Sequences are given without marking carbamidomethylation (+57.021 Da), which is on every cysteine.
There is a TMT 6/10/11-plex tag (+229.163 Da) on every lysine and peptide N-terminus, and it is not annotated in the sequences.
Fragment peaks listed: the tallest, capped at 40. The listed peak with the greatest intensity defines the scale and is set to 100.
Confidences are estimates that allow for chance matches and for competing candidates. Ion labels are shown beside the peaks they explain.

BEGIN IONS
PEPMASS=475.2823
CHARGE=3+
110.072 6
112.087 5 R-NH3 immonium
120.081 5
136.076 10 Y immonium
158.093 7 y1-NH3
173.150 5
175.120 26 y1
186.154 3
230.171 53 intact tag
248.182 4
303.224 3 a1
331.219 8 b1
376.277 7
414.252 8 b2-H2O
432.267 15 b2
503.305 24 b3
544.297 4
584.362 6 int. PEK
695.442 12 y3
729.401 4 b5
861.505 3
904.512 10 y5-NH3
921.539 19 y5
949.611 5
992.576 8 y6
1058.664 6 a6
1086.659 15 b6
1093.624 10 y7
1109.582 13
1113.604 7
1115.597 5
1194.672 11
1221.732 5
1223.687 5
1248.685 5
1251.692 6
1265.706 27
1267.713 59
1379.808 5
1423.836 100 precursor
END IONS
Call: TTAPEKYR
Estimated probability: 99%
Other possibilities: none found
PTMs: only the fixed ones
Chemical formula: C58[13C]8H108N14[15N]2O18
Monoisotopic mass: 1422.8237 Da
Matched intensity: 65%
Bonds covered: 6 of 7
Source protein: Motile sperm domain-containing protein 2 (MOSPD2, Q8NHP6)
Protein positions: 366-373

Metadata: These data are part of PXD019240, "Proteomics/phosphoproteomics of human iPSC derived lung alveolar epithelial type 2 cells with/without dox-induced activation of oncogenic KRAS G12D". Source species: Homo sapiens. The sample: strain: iPSC line with NKX2-1 GFP and SFTPC tdTomato reporters; material: iPSC-derived alveolar epithelial type 2 cells; genotype: doxycycline-inducible KRAS G12D in AAVS1; extract: whole proteome; tmt mix: doxycycline vs vehicle. Digestion protease: trypsin. The experiment used Q Exactive HF-X as its mass spectrometer. Note that fragments of known charge are reported as if singly charged.